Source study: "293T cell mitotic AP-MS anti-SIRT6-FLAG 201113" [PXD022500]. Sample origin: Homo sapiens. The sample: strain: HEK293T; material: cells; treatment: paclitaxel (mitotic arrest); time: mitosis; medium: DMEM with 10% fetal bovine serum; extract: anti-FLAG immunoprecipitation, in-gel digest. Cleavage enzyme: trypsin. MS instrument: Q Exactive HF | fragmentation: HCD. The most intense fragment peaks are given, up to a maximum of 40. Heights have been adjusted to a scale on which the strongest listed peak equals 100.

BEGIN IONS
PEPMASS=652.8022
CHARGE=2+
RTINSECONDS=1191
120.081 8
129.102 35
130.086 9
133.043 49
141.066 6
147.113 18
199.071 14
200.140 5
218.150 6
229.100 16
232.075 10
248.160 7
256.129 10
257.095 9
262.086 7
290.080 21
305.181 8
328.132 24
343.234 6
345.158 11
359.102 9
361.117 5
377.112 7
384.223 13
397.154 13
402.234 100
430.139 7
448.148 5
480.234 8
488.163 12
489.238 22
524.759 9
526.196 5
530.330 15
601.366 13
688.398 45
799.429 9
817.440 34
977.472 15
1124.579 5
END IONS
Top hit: C(+39.99)LAC(+57.02)ESAKPGTK
Confidence: 0.75
Also possible: none in contention
Matched peaks: 402.234 y4; 133.043 imm. C(cam); 688.398 y7; 129.102 y1-H2O; 817.440 y8; 328.132 b3; 489.238 y9++; 290.080 internal-C(+57.02)E; 147.113 y1; 229.100 a2; 977.472 y9; 530.330 y5; 601.366 y6; 384.223 y4-H2O; 488.163 b4; 345.158 internal-LAC(+57.02); 232.075 internal-AC(+57.02); 256.129 internal-PGT; 524.759 y10++; 799.429 y8-H2O; 130.086 y1-NH3; 257.095 b2; 359.102 internal-C(+57.02)ES-H2O; 305.181 y3; 480.234 y9-H2O++; 262.086 internal-C(+57.02)E-CO; 248.160 y2; 377.112 internal-C(+57.02)ES; 361.117 internal-AC(+57.02)E; 448.148 internal-AC(+57.02)ES; 200.140 internal-AK